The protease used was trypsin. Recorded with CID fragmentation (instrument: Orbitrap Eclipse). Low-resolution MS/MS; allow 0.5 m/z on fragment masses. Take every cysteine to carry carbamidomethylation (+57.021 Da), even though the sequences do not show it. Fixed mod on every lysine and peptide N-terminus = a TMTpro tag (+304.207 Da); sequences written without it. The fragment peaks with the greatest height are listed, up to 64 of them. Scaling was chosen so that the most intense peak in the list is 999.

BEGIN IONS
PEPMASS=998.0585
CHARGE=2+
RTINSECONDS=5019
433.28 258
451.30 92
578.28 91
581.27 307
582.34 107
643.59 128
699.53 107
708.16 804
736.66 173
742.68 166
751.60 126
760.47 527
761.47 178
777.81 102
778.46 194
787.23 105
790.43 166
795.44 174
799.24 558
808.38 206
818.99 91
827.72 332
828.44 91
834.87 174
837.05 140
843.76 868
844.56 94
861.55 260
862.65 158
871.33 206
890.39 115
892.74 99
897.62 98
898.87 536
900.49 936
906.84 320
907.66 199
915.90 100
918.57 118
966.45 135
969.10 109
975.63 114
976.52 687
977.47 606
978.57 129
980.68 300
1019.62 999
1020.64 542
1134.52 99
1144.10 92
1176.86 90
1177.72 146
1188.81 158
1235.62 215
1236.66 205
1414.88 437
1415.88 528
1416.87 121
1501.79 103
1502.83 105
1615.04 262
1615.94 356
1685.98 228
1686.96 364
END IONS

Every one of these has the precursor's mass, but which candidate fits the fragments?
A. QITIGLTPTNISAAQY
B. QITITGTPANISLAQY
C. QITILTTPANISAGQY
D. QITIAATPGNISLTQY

QITITGTPANISLAQY, listed as B. Match counts for b and y ions: 5 for A, 14 for B, 4 for C and 4 for D.

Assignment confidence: secure, 99%
Assignments: b1 = 433.28, y5 = 581.27, y5 M+1 = 582.34, b4 = 760.47, b4 M+1 = 761.47, y7-18 = 790.43, y7 = 808.38, b5 = 861.55, b5 M+1 = 862.65, b6-18 = 900.49, b6 = 918.57, y9 = 976.52, b7 = 1019.62, b7 M+1 = 1020.64, y11 = 1134.52, y12 = 1235.62, y12 M+1 = 1236.66, b11 = 1414.88, b12 = 1501.79, b12 M+1 = 1502.83, b13 = 1615.04, b14 = 1685.98